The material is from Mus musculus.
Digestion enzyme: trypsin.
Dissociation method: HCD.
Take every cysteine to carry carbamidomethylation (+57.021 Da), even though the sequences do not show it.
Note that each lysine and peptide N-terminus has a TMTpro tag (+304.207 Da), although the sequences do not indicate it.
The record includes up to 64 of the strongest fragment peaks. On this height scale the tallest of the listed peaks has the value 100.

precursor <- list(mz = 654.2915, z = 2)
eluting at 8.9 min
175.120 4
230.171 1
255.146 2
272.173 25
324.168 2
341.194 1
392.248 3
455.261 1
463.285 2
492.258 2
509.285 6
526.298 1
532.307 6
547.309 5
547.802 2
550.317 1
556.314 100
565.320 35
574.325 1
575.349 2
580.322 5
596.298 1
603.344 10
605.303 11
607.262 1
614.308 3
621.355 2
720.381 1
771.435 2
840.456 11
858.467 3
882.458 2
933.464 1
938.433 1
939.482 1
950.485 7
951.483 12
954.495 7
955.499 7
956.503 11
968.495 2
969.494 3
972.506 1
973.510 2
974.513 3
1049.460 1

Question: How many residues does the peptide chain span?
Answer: Its length is 9 residues.

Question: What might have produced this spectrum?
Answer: SAS[+79.9663]APAS[+79.9663]PR (0.99)

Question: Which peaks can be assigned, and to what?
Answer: 175.120 y1+ | 255.146 y2-NH3+ | 272.173 y2+ | 341.194 y3-H3PO4+ | 392.248 b1+ | 463.285 b2+ | 509.285 y5-H3PO4+ | 532.307 b3-H3PO4+ | 580.322 y6-H3PO4+ | 603.344 b4-H3PO4+ | 605.303 precursor-H3PO4++ | 607.262 y5+ | 771.435 b6-H3PO4+ | 938.433 b7-H3PO4+

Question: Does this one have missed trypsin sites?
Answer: The peptide contains none.

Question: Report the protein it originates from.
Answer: Catenin delta-2 (Ctnnd2, O35927), residues 1092 to 1100.